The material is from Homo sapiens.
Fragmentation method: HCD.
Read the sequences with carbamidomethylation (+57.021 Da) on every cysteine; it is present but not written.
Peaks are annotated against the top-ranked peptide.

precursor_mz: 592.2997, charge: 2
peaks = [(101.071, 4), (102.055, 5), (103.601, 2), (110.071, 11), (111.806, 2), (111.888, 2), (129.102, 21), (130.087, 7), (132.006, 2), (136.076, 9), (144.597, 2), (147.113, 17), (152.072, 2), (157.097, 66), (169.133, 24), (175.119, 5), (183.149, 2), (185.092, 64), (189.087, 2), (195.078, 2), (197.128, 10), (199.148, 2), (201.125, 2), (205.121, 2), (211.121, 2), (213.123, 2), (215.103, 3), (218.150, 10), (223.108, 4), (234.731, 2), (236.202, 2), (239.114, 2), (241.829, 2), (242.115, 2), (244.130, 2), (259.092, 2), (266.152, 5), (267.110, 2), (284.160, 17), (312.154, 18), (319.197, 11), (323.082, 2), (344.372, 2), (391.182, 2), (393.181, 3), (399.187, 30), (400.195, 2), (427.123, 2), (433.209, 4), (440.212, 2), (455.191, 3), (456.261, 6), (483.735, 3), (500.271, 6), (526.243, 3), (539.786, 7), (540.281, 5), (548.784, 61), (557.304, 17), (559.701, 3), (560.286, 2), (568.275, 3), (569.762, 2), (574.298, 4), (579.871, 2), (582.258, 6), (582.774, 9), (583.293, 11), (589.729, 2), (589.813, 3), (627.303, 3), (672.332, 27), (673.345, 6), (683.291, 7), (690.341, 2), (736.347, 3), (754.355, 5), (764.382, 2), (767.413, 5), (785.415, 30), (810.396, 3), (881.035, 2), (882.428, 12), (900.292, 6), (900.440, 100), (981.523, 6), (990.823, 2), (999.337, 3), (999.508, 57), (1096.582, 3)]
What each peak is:
147.113 y1 +K
218.150 y2 +A
319.197 y3 +T
456.261 y4 +H
557.304 y5 +T
672.332 y6 +D
785.415 y7 +I
900.440 y8 +D
999.508 y9 +V
548.784 y10(2+) +P
185.092 b2 +SP
284.160 b3 +V
399.187 b4 +D
627.303 b6 +ID
433.209 b8(2+) +TH
483.735 b9(2+) +T
129.102 y1-18
130.087 y1-17
201.125 y2-17
540.281 y5-17
767.413 y7-18
882.428 y8-18
539.786 y10-18(2+)
266.152 b3-18
157.097 a2
583.293 precursor-18(2+)
169.133 int(PV-28)
197.128 int(PV)
211.121 int(TH-28)
215.103 int(VD)
239.114 int(TH)
312.154 int(PVD)
455.191 int(DTHT)
110.071 H immonium
Leading candidate: SPVDIDTHTAK, 99%
PTMs: none
Monoisotopic mass: 1182.5881 Da
Source protein: Carbonic anhydrase 2 (CA2, P00918)
Residues: 29-39
Residues whose order the peaks leave open: none